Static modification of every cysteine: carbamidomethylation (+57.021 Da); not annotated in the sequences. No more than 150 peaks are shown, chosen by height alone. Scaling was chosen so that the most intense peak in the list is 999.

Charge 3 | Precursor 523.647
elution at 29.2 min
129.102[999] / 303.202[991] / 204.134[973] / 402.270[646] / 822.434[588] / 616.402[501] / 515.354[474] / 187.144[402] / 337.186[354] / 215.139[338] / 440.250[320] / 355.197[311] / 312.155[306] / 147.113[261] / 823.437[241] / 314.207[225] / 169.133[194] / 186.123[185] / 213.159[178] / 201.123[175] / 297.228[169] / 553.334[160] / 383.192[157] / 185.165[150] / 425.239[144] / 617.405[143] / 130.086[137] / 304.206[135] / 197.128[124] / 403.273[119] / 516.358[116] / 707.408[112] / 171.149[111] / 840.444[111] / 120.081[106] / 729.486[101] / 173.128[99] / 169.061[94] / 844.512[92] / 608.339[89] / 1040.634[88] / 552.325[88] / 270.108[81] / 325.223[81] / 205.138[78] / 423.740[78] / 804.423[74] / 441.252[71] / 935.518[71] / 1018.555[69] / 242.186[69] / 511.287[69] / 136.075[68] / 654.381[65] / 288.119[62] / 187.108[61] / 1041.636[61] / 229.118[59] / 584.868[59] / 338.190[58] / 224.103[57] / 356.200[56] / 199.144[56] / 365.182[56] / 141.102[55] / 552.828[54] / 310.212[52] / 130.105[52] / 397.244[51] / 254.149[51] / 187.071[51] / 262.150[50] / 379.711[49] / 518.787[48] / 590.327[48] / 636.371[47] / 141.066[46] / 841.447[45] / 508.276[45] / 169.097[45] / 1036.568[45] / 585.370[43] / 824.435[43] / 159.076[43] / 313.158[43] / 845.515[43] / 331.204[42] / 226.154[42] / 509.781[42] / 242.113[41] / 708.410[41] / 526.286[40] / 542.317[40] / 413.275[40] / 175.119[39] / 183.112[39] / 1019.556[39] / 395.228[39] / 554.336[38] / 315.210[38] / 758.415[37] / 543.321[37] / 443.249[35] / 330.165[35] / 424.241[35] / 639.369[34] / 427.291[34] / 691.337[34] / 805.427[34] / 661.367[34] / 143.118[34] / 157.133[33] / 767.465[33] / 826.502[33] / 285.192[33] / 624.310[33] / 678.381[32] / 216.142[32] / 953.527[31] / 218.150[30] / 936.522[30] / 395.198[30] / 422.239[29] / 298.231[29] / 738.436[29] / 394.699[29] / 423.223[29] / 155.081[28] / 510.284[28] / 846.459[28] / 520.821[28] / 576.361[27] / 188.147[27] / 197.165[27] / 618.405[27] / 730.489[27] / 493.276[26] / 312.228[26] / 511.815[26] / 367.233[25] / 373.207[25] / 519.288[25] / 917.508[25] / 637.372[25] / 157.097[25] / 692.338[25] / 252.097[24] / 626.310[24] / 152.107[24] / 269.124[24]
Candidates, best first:
1. EGTIKPVDLTLVVGK 99%
Modifications: none | Chemical formula: C71H125N17O22 | Calculated mass: 1567.9185 Da | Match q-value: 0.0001 | Protein match: 6-phosphofructokinase 1 (Phosphofructokinase 1)(Phosphohexokinase 1) (ATP-PFK) (COPRO5265_0860, B5Y8V1) | Position in protein: 312-326 | Order not fixed by the main ion series: E1-G2, P6-V7
Identified fragments: 129.102 [y1-H2O]; 130.086 [y1-NH3]; 130.105 [y1-H2O M+1]; 147.113 [y1]; 152.107 [y3++]; 157.097 [internal VG]; 159.076 [a2]; 169.061 [b2-H2O]; 169.133 [internal PV-CO]; 171.149 [internal VV-CO]; 185.165 [internal LV-CO]; 186.123 [y2-H2O]; 187.071 [b2]; 187.108 [y2-NH3]; 187.144 [internal TI-CO]; 188.147 [internal TI-CO M+1]; 197.128 [internal PV]; 199.144 [internal VV]; 201.123 [internal DL-CO]; 204.134 [y2]; 205.138 [y2 M+1]; 213.159 [internal LV]; 215.139 [internal TI]; 216.142 [internal TI M+1]; 226.154 [internal KP]; 229.118 [internal DL]; 242.186 [internal IK]; 270.108 [b3-H2O]; 285.192 [y3-H2O]; 288.119 [b3]; 303.202 [y3]; 304.206 [y3 M+1]; 312.155 [internal PVD]; 312.228 [internal LVV]; 313.158 [internal PVD M+1]; 314.207 [internal TLV]; 315.210 [internal TLV M+1]; 325.223 [internal KPV]; 330.165 [internal DLT]; 383.192 [b4-H2O]; 402.270 [y4]; 403.273 [y4 M+1]; 413.275 [internal TLVV]; 425.239 [internal PVDL]; 427.291 [internal LTLV]; 440.250 [internal KPVD]; 441.252 [internal KPVD M+1]; 443.249 [internal DLTL]; 511.287 [b5-H2O]; 511.815 [y10-H2O++]; 515.354 [y5]; 516.358 [y5 M+1]; 518.787 [b10-H2O++]; 519.288 [b10-H2O++ M+1]; 520.821 [y10++]; 526.286 [internal PVDLT]; 584.868 [y11++]; 585.370 [y11++ M+1]; 608.339 [b6-H2O]; 616.402 [y6]; 617.405 [y6 M+1]; 618.405 [y6 M+2]; 639.369 [internal PVDLTL]; 707.408 [b7-H2O]; 708.410 [b7-H2O M+1]; 729.486 [y7]; 730.489 [y7 M+1]; 822.434 [b8-H2O]; 823.437 [b8-H2O M+1]; 824.435 [b8-H2O M+2]; 826.502 [y8-H2O]; 840.444 [b8]; 841.447 [b8 M+1]; 844.512 [y8]; 845.515 [y8 M+1]; 935.518 [b9-H2O]; 936.522 [b9-H2O M+1]; 953.527 [b9]; 1036.568 [b10-H2O]; 1040.634 [y10]; 1041.636 [y10 M+1]

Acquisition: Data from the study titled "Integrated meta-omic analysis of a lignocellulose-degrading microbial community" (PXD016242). The sample: organism: SEM1b microbial consortium (Ruminiclostridium thermocellum, Coprothermobacter proteolyticus, Methanothermobacter thermautotrophicus and others); material: cells from culture; medium: spruce cellulose medium; time: 13 h. Peptides were generated by digestion with trypsin. The fragmentation method was HCD, and the measurements were made on Q Exactive.